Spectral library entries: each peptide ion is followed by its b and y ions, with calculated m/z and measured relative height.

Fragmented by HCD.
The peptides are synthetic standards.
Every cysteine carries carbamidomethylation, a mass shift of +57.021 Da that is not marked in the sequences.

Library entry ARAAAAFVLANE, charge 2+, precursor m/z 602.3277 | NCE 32
	{148.06, 0.05} (y1)
	{262.10, 0.26} (y2)
	{330.18, 0.08} (b7^2+)
	{333.14, 0.06} (y3)
	{379.72, 0.20} (b8^2+)
	{436.26, 0.07} (b9^2+)
	{441.26, 0.02} (b5)
	{446.22, 0.03} (y4)
	{471.78, 0.01} (b10^2+)
	{512.29, 0.09} (b6)
	{659.36, 0.55} (b7)
	{758.43, 1.00} (b8)
	{871.51, 0.37} (b9)
	{942.55, 0.30} (b10)
	{1056.59, 0.03} (b11)

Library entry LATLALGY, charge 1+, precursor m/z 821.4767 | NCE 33
	{182.08, 0.04} (y1)
	{185.13, 0.42} (b2)
	{239.10, 0.24} (y2)
	{286.18, 1.00} (b3)
	{352.19, 0.06} (y3)
	{399.26, 0.37} (b4)
	{423.22, 0.04} (y4)
	{470.30, 0.53} (b5)
	{583.38, 0.06} (b6)

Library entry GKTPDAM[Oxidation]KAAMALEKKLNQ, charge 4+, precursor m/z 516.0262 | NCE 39
	{147.08, 0.56} (y1)
	{186.12, 1.00} (b2)
	{261.12, 0.17} (y2)
	{287.17, 0.28} (b3)
	{315.70, 0.02} (y5^2+)
	{374.20, 0.03} (y3)
	{384.22, 0.02} (b4)
	{436.76, 0.08} (y7^2+)
	{472.28, 0.07} (y8^2+)
	{494.25, 0.07} (b10^2+)
	{499.25, 0.06} (b5)
	{502.30, 0.27} (y4)
	{521.62, 0.03} (y14^3+)
	{537.80, 0.04} (y9^2+)
	{570.29, 0.03} (b6)
	{573.32, 0.08} (y10^2+)
	{592.31, 0.10} (y16^3+)
	{608.84, 0.12} (y11^2+)
	{625.99, 0.03} (y17^3+)
	{630.39, 0.32} (y5)
	{672.89, 0.08} (y12^2+)
	{759.44, 0.29} (y6)
	{781.92, 0.04} (y14^2+)
	{872.52, 0.16} (y7)
	{943.56, 0.12} (y8)
	{1074.60, 0.06} (y9)
	{1145.63, 0.06} (y10)
	{1216.67, 0.03} (y11)